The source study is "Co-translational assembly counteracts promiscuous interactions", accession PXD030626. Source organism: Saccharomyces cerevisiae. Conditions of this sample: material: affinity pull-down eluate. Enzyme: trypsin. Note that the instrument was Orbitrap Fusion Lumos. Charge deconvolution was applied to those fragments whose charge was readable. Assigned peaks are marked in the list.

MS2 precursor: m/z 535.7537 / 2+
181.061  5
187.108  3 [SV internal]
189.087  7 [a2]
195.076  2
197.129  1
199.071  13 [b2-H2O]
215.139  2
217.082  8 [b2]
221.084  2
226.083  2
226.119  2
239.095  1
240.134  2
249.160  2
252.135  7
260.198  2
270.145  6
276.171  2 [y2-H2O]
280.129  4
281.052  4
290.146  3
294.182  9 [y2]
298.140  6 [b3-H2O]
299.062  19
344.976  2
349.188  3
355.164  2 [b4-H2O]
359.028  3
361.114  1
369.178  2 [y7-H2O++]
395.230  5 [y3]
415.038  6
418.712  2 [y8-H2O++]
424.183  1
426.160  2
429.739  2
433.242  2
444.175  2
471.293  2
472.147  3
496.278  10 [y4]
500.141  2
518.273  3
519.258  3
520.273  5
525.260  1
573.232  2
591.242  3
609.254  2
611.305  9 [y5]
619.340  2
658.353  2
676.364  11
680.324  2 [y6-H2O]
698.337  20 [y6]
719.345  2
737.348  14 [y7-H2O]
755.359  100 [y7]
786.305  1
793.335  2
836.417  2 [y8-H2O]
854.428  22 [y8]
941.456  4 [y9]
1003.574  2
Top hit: ESVGSDTTFK - secure, 99%
Precursor mass error: +0.1 ppm
Explained intensity: 64%
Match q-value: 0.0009
Species: Saccharomyces cerevisiae
Observed mass: 1069.493 Da
Order taken from the database: F9-K10